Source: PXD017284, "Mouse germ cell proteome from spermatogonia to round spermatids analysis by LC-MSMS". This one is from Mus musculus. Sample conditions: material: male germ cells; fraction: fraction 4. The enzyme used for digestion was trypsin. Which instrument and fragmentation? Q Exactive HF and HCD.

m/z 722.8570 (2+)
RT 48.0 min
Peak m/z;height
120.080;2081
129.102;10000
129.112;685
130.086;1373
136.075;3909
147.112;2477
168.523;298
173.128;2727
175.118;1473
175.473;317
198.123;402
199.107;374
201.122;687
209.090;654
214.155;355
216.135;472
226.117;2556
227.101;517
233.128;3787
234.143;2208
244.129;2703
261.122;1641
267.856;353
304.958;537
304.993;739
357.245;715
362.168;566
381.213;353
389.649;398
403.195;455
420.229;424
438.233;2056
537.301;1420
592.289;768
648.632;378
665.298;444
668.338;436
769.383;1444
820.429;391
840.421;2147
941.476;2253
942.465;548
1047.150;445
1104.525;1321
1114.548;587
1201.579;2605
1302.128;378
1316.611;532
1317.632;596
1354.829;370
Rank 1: KDPYTATMVGFSK
Confidence: 0.99
Calculated mass: 1443.7068 Da; Precursor error: -5.1 ppm; Explained intensity: 77%; Bonds covered: 12 of 12; Protein match: TBC1 domain family member 15 (Tbc1d15, Q9CXF4); Protein positions: 223-235; Taxon: Mus musculus; Precursor neutral mass: 1443.699 Da; Order not shown by the fragments: none
Peak assignments:
mz,ion
120.080,imm. F
129.102,y1-H2O
130.086,y1-NH3
136.075,imm. Y
147.112,y1
216.135,a2
226.117,b2-H2O
227.101,b2-NH3
233.128,internal-PY-CO
234.143,y2
244.129,b2
261.122,internal-PY
362.168,internal-PYT
381.213,y3
403.195,internal-ATMV
420.229,y4-H2O
438.233,y4
537.301,y5
592.289,y11-H2O^2
668.338,y6
769.383,y7
840.421,y8
941.476,y9
1104.525,y10
1201.579,y11
1316.611,y12